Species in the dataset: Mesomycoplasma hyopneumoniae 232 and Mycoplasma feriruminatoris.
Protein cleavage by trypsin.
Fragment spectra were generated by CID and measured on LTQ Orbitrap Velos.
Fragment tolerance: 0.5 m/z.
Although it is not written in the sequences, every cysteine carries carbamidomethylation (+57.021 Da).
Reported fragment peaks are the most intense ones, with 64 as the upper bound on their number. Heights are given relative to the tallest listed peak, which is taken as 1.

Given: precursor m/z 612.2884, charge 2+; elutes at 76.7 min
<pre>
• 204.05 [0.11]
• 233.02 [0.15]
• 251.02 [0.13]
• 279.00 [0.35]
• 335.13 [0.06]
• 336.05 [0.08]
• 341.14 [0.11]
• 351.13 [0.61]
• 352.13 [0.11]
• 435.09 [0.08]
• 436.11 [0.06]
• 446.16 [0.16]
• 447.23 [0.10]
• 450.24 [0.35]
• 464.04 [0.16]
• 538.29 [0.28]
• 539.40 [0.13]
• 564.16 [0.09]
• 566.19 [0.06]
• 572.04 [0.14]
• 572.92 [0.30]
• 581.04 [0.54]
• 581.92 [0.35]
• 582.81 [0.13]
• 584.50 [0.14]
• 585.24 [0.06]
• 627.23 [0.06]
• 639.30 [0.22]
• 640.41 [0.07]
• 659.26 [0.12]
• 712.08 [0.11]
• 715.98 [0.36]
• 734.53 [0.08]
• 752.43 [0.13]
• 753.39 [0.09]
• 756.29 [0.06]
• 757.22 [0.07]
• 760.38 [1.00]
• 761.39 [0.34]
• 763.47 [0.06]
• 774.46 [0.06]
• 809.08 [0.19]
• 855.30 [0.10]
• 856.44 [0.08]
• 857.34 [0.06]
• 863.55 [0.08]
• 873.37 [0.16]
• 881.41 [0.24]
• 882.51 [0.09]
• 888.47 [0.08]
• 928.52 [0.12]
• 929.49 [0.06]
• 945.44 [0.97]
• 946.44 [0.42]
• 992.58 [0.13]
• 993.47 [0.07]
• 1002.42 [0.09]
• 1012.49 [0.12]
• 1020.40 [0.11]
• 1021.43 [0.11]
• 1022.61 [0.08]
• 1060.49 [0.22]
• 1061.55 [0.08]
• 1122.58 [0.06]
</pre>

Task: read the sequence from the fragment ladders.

Precursor (2+) at m/z 612.2884: neutral mass 1222.562 Da.

Start at 19.018 (water plus a proton) and follow the y series from the C-terminus:
y2 204.05: +185.03 = a gap consistent with A + N, or G + K/Q
y3 351.13: +147.08 = F
y4 450.24: +99.11 = V
y6 760.38: +310.14 = a gap consistent with F + Y, or M(+15.99) + Y
y7 888.47: +128.09 = K/Q
y8 945.44: +56.97 = G
y9 1060.49: +115.05 = D
Last y ion to MH+: 163.08 = Y

We read the b series from the N-terminus, starting from a proton (1.007):
b2 279.00: +277.99 = a gap consistent with D + Y, or F + M, or M + M(+15.99)
b3 336.05: +57.05 = G
b4 464.04: +127.99 = K/Q
b5 627.23: +163.19 = Y
b6 774.46: +147.23 = F
b7 873.37: +98.91 = V
b8 1020.40: +147.03 = F
MH+ less water exceeds the last b ion by 185.16, corresponding to a gap consistent with A + N, or G + K/Q

These steps get as far as YDG(K/Q)YFVF[185.03 Da], leaving the gaps open.

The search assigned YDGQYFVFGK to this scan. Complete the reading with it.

185.03: GK, 185.116 by calculation
Total: 1222.566 Da calculated, 1222.562 Da from the precursor.

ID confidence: near certain, 99%
Marked peaks: 204.05 y2, 351.13 y3, 450.24 y4, 760.38 y6, 888.47 y7, 945.44 y8, 1060.49 y9, 279.00 b2, 336.05 b3, 464.04 b4, 627.23 b5, 774.46 b6, 873.37 b7, 1020.40 b8, 446.16 b4-H2O, 756.29 b6-H2O, 757.22 b6-NH3, 855.30 b7-H2O, 1002.42 b8-H2O, 251.02 a2, 352.13 y3 iso1, 761.39 y6 iso1, 946.44 y8 iso1, 1061.55 y9 iso1